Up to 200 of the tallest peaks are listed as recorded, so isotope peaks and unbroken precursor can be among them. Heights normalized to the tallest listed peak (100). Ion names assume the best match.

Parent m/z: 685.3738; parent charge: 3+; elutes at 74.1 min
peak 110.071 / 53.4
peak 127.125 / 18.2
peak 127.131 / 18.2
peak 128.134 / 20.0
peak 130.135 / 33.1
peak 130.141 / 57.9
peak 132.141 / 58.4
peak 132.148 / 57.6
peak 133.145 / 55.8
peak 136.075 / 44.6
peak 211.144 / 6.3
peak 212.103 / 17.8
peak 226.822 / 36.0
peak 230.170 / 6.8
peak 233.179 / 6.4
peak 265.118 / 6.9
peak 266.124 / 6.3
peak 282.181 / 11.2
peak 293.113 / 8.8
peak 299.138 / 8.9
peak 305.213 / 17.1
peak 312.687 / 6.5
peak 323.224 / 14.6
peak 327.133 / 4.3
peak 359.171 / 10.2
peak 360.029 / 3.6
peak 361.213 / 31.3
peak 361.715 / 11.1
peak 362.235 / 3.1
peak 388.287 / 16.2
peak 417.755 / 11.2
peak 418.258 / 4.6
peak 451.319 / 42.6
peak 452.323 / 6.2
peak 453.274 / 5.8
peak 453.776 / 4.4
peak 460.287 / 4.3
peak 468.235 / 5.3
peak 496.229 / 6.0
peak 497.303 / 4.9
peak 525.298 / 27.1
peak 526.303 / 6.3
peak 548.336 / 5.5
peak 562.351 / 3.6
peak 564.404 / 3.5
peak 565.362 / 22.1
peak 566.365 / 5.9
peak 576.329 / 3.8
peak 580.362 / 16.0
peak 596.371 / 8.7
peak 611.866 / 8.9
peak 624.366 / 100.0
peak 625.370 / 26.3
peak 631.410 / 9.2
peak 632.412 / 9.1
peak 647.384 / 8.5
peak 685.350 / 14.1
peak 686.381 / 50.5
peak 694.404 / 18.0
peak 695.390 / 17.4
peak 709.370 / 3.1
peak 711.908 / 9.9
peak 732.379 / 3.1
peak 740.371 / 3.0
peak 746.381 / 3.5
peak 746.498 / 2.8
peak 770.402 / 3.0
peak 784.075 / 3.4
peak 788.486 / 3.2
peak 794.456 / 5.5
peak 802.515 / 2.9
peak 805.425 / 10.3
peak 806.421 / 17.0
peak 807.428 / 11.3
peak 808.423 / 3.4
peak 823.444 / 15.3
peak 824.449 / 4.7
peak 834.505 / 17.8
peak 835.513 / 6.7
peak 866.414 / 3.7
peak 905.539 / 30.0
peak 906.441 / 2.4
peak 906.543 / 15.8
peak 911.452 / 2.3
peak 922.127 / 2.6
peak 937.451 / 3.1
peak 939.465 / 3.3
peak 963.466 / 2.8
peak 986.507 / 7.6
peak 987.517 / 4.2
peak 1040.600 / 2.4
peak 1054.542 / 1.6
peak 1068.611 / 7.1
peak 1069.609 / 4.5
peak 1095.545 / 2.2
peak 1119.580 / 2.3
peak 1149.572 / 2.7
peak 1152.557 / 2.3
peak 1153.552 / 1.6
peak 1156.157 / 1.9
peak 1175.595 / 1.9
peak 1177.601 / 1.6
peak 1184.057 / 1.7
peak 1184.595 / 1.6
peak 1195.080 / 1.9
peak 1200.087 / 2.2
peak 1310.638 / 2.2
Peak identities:
451.319: y1
565.362: y2
694.404: y3
823.444: y4
986.507: y5
1149.572: y6
362.235: b1
525.298: b2
624.366: b3
834.505: b5
905.539: b6
1068.611: b7
548.336: y2-17
806.421: y4-17
497.303: a2
596.371: a3
211.144: internal-PL
265.118: internal-YE-28
282.181: internal-PLA
293.113: internal-YE
299.138: internal-YY-28
327.133: internal-YY
136.075: imm. Y
305.213: intact tag
127.125: reporter ion
127.131: reporter ion
128.134: reporter ion
130.135: reporter ion
130.141: reporter ion
132.141: reporter ion
132.148: reporter ion
133.145: reporter ion
452.323: y1 13C
526.303: b2 13C
566.365: y2 13C
625.370: b3 13C
807.428: y4-17 13C
824.449: y4 13C
835.513: b5 13C
906.543: b6 13C
987.517: y5 13C
1069.609: b7 13C
Likeliest peptide: (tmtpro)-GYVPLAYYEENK(tmtpro)
Confidence: 0.99
PTMs: a TMTpro tag on the N-terminus and a TMTpro tag on K12 | Monoisotopic mass: 2053.1017 Da | Matched intensity: 62% | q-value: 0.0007 | Species: Bdellovibrio bacteriovorus | Cleavage: one end was not made by the enzyme

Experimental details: Proteins were digested with trypsin. The measurements were made on Orbitrap Fusion Lumos.